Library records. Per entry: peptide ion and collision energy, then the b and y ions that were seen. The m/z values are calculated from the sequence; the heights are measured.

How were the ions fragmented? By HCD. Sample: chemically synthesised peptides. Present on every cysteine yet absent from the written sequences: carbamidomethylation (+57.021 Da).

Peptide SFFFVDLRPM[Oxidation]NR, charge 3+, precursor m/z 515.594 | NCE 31
175.119 4 y1
235.108 25 b2
382.176 5 b3
401.721 44 y6(2+)
459.235 7 y7(2+)
508.769 24 y8(2+)
533.250 4 y4
582.303 51 y9(2+)
655.837 100 y10(2+)
729.372 2 y11(2+)

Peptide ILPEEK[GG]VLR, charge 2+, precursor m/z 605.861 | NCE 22
175.119 1 y1
227.175 8 b2
492.777 100 y7(2+)
549.319 4 y8(2+)
984.547 20 y7

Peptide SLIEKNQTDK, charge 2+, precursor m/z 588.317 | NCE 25
147.113 20 y1
201.123 59 b2
262.140 11 y2
314.207 18 b3
363.187 7 y3
367.196 3 y6(2+)
431.717 7 y7(2+)
443.250 11 b4
488.259 100 y8(2+)
544.801 15 y9(2+)
605.289 27 y5
733.384 34 y6
813.446 6 b7
862.427 57 y7
914.494 4 b8
975.511 48 y8
1029.521 18 b9

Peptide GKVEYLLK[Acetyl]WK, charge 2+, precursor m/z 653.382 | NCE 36
147.113 10 y1
186.124 100 b2
285.192 41 b3
333.192 50 y2
414.235 10 b4
503.298 65 y3
577.298 5 b5
616.382 39 y4
624.871 2 y9(2+)
690.382 8 b6
729.466 27 y5
803.466 5 b7
892.529 36 y6
973.572 4 b8
1021.572 39 y7
1120.640 27 y8

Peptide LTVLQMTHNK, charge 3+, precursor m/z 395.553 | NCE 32
131.081 4 y2(2+)
147.113 55 y1
215.139 43 b2
261.156 56 y2
314.207 14 b3
379.684 9 y6(2+)
398.215 64 y3
436.226 28 y7(2+)
485.761 5 y8(2+)
499.262 58 y4
630.303 100 y5
758.361 62 y6
871.445 75 y7

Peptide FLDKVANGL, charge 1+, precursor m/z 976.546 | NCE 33
261.160 18 b2
376.187 32 b3
504.282 42 b4
601.367 9 y6
603.350 100 b5
674.387 59 b6
716.394 10 y7
788.430 15 b7
845.452 6 b8

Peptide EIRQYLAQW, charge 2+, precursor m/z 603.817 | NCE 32
205.097 80 y1
243.134 2 b2
333.156 13 y2
345.682 7 b5(2+)
399.235 13 b3
402.224 7 b6(2+)
404.193 2 y3
527.294 15 b4
690.357 54 b5
803.441 83 b6
874.478 100 b7
964.500 7 y7
1002.537 77 b8

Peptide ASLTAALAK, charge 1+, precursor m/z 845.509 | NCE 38
147.113 88 y1
159.076 15 b2
218.150 100 y2
272.160 19 b3
331.234 63 y3
373.208 53 b4
402.271 53 y4
444.245 73 b5
473.308 29 y5
515.282 32 b6
574.356 14 y6

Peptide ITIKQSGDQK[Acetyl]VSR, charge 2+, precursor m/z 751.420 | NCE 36
175.119 16 y1
215.139 25 b2
262.151 12 y2
361.219 3 y3
584.377 8 b5
587.812 34 y10(2+)
644.354 4 y11(2+)
659.383 46 y5
694.878 3 y12(2+)
774.410 4 y6
831.432 30 y7
918.464 100 y8
1046.522 84 y9
1174.617 41 y10
1287.702 17 y11

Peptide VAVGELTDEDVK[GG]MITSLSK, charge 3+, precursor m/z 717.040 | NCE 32
147.113 14 y1
171.113 100 b2
234.145 34 y2
270.181 10 b3
327.203 5 b4
347.229 12 y3
434.261 31 y4
456.245 4 b5
511.289 11 y8(2+)
535.309 58 y5
560.823 6 y9(2+)
569.329 4 b6
618.337 4 y10(2+)
648.393 37 y6
682.858 5 y11(2+)
740.372 7 y12(2+)
751.364 5 b13(2+)
779.433 73 y7
790.895 24 y13(2+)
847.438 20 y14(2+)
911.959 9 y15(2+)
914.447 2 b9
940.469 41 y16(2+)
990.004 19 y17(2+)
1021.571 52 y8
1025.522 9 y18(2+)
1029.474 7 b10
1120.639 18 y9
1235.666 21 y10
1364.709 16 y11
1479.736 24 y12
1580.784 19 y13
1693.868 3 y14

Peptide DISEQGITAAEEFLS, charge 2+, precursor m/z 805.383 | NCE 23
106.050 7 y1
219.134 76 y2
229.118 20 b2
316.150 13 b3
366.202 9 y3
445.193 21 b4
495.245 13 y4
573.251 27 b5
624.288 13 y5
630.273 26 b6
743.357 100 b7
766.362 11 y7
844.405 23 b8
867.409 40 y8
915.442 26 b9
986.479 28 b10
1115.521 17 b11
1244.564 99 b12
1391.633 63 b13

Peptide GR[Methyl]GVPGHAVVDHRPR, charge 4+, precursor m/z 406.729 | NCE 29
175.119 4 y1
272.172 8 y2
283.169 100 y4(2+)
338.188 27 b7(2+)
362.869 2 y9(3+)
373.706 28 b8(2+)
384.235 8 b4
390.217 2 y6(2+)
423.241 8 b9(2+)
439.751 7 y7(2+)
466.257 4 y13(3+)
472.775 2 b10(2+)
475.270 16 y8(2+)
530.288 12 b11(2+)
538.310 21 b6
543.799 2 y9(2+)
565.332 3 y4
572.310 2 y10(2+)
675.369 2 b7